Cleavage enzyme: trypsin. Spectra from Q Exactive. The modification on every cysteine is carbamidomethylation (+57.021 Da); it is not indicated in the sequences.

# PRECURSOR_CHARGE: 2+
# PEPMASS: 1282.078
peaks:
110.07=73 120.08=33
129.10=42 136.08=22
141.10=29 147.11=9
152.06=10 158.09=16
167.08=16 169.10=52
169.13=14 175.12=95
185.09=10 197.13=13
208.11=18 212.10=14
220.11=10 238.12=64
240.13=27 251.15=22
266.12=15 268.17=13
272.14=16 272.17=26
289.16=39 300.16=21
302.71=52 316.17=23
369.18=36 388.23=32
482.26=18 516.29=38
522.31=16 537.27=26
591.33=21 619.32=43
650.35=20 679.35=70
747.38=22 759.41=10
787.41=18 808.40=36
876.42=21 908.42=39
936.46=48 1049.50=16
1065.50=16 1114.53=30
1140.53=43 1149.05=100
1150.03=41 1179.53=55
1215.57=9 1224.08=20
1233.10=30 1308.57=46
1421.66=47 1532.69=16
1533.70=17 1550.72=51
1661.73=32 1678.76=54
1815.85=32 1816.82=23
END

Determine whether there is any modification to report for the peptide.
Yes, the peptide is modified: phosphorylation on S3.

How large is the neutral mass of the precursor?
Neutral mass = 2 × (m/z − 1.00728) = 2562.141 Da.

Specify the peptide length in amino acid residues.
21 residues long.

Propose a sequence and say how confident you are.
APS[Phospho]LGELHQELENEQEYQVNR [near certain]

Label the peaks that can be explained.
  175.12 y1
  289.16 y2
  388.23 y3
  516.29 y4
  679.35 y5
  808.40 y6
  936.46 y7
  1065.50 y8
  1179.53 y9
  1308.57 y10
  1421.66 y11
  1550.72 y12
  1678.76 y13
  1815.85 y14
  908.42 y14++
  1114.53 y18++
  169.10 b2
  158.09 y1-NH3
  272.14 y2-NH3
  1532.69 y12-H2O
  1533.70 y12-NH3
  1661.73 y13-NH3
  1149.05 y19-H3PO4++
  238.12 b3-H3PO4
  537.27 b6-H3PO4
  650.35 b7-H3PO4
  787.41 b8-H3PO4
  141.10 a2
  1233.10 p-H3PO4++
  251.15 internal LH
  266.12 internal HQ
  300.16 internal LGE
  110.07 Imm-H
  136.08 Imm-Y

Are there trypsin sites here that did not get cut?
No.

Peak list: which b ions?
b2.

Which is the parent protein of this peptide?
Uncharacterized protein (NCU08695, Q7S855), residues 140 to 160.

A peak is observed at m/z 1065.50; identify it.
The ion observed at m/z 1065.50 is y8. It represents the last 8 residues (EQEYQVNR), charge 1+.